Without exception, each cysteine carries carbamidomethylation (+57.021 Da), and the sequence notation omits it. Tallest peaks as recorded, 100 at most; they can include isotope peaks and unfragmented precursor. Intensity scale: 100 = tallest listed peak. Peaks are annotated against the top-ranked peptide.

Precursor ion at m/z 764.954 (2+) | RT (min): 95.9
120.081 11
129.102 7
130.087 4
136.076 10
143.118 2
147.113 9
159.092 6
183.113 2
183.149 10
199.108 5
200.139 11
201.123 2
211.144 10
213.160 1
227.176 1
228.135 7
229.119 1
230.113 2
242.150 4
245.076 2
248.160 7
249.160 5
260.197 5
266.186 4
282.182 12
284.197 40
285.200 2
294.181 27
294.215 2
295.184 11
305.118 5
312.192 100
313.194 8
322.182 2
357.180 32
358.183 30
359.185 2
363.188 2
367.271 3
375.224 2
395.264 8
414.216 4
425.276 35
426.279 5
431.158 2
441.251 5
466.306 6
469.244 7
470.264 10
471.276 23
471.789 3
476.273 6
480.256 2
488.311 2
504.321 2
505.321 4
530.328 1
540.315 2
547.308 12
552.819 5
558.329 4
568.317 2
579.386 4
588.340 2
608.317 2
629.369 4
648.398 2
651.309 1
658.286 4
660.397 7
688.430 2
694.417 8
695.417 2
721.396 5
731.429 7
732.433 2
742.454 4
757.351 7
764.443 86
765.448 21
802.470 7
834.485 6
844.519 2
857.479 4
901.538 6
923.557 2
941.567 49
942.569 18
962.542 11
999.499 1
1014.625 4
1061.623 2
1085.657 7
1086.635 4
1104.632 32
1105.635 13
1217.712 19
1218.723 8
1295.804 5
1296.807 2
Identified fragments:
y1 147.11
y2 248.16
y3 363.19
y4 476.27
y5 547.31
y6 660.40
y7 731.43
y8 844.52
y9 941.57
y10 1104.63
y10^2 552.82
y11 1217.71
y13^2 694.42
b2 199.11
b3 312.19
b4 425.28
b5 588.34
y1-H2O 129.10
y1-NH3 130.09
y9-H2O 923.56
b3-H2O 294.18
a3 284.20
internal PL-CO 183.15
internal LD-CO 201.12
internal PL 211.14
internal II 227.18
internal LD 229.12
internal PLA 282.18
internal PLAI 395.26
internal PLAIA 466.31
internal PLAIAL 579.39
imm(Y) 136.08
a3 13C 285.20
b3-H2O 13C 295.18
b3 13C 313.19
b4 13C 426.28
y7 13C 732.43
y9 13C 942.57
y10 13C 1105.64
y11 13C 1218.72
ID: (fo)-IGIIYPLAIALDTK (very likely)
Elemental formula: C73H121N15O20; Calculated mass: 1527.8912 Da; Explained intensity: 56%; Organism: Psylliodes chrysocephalus; Precursor neutral mass: 1527.893 Da; Stretches of unproven order: none

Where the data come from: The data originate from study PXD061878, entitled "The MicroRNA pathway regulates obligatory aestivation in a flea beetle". Species: Psylliodes chrysocephalus. Experimental condition: material: whole body, adult females (pool of 4). Proteins were cut into peptides with trypsin. For these measurements the instrument was Q Exactive and fragmentation was done by HCD.